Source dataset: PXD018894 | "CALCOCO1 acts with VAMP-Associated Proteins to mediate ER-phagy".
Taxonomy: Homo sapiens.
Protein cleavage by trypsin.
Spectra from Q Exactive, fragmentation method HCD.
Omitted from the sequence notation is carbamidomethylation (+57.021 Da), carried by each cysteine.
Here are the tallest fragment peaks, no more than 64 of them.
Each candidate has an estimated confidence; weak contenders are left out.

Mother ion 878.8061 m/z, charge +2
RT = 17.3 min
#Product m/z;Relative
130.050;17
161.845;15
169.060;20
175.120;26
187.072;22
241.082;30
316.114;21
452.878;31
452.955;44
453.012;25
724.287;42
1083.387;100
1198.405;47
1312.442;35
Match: EGEENDDEDM[+31.9898]QEER
Match probability: 80%
Alternative assignments: none of these (20%)
Assignments: {"y1": 175.120, "y5": 724.287, "y8": 1083.387, "y9": 1198.405, "y10": 1312.442, "b2": 187.072, "b3": 316.114, "b2-H2O": 169.060}